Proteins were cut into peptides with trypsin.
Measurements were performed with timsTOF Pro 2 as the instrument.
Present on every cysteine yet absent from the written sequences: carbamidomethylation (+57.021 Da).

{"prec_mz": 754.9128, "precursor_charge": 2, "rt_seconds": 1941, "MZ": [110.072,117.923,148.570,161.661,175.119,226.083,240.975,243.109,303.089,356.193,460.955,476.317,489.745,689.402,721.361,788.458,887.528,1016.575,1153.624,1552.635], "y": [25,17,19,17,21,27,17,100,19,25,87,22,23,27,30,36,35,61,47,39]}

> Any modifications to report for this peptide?
None to report.

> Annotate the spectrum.
y1+: 175.119
y7+: 689.402
y8+: 788.458
y9+: 887.528
y10+: 1016.575
y11+: 1153.624
b2+: 243.109
b3+: 356.193
b6+: 721.361
b2-NH3+: 226.083
immonium H: 110.072

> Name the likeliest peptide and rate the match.
NQIHEVVLVGGSTR, 0.99

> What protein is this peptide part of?
Chromosome undetermined scaffold_33, whole genome shotgun sequence (Hsp70Pt01, Q3SD87), residues 330 to 343 (other genes whose proteins hold it: 3).

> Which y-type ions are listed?
y1, y7, y8, y9, y10 and y11.

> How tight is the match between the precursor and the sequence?
Calc. m/z 754.9126, error +0.2 ppm.